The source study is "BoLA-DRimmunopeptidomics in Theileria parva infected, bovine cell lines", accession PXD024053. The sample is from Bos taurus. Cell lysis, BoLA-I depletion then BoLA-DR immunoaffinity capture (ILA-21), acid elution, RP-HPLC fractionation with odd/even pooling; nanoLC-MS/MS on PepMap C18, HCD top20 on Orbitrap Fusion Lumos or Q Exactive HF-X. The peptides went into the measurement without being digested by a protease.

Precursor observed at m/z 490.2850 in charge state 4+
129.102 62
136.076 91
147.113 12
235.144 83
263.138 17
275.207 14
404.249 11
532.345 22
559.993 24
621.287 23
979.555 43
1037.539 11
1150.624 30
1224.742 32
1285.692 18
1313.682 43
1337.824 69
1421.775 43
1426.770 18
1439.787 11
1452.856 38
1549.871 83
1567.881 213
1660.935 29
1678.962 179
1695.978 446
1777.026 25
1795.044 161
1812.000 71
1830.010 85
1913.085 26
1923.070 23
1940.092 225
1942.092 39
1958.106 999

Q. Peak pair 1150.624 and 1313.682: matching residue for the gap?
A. The gap comes to 163.058. The residue that fits is tyrosine (Y), residue mass 163.063.

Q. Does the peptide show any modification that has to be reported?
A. None to report.

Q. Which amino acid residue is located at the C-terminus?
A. K, that is, lysine.

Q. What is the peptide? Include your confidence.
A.
#1 YVKDDIFRIYIKEKK - 99%

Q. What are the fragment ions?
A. 129.102 y1-H2O; 136.076 imm. Y; 147.113 y1; 235.144 a2; 263.138 b2; 275.207 y2; 404.249 y3; 532.345 y4; 621.287 b5; 979.555 precursor++; 1037.539 b8; 1150.624 b9; 1224.742 y9; 1285.692 a10; 1313.682 b10; 1337.824 y10; 1426.770 b11; 1452.856 y11; 1549.871 y12-H2O; 1567.881 y12; 1678.962 y13-NH3; 1695.978 y13; 1777.026 y14-H2O; 1795.044 y14; 1812.000 b14; 1958.106 precursor

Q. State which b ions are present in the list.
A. b2, b5, b8, b9, b10, b11 and b14.

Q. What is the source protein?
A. Sequestosome 1 (SQSTM1, A0A3Q1LVE4), residues 89 to 103.